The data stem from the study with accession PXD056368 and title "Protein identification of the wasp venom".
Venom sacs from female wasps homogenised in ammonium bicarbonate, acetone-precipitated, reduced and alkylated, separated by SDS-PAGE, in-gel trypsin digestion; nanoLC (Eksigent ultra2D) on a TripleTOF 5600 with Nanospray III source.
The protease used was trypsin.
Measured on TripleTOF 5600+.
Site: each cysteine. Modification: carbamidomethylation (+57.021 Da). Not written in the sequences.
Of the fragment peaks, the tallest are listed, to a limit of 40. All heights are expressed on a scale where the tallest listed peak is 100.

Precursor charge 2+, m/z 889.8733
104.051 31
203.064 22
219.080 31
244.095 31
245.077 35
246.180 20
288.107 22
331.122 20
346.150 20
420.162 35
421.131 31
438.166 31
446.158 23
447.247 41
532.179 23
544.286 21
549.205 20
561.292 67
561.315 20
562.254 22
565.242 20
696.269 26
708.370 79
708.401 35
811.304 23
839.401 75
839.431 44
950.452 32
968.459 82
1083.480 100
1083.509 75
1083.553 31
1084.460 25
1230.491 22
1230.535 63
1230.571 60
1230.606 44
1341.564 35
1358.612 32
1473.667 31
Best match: MSSDQFDEMFNSNVK (confidence 99%)
Modified residues: none
Monoisotopic mass: 1777.7287 Da
Intensity explained: 56%
Bond coverage: 9 of 14
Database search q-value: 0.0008
Explained peaks: 104.051 M immonium | 219.080 b2 | 244.095 int. DQ | 245.077 int. DE | 246.180 y2 | 421.131 b4 | 532.179 b5-NH3 | 549.205 b5 | 561.292 y5 | 696.269 b6 | 708.370 y6 | 811.304 b7 | 839.401 y7 | 950.452 y8-H2O | 968.459 y8 | 1083.480 y9 | 1230.535 y10 | 1341.564 y11-NH3 | 1358.612 y11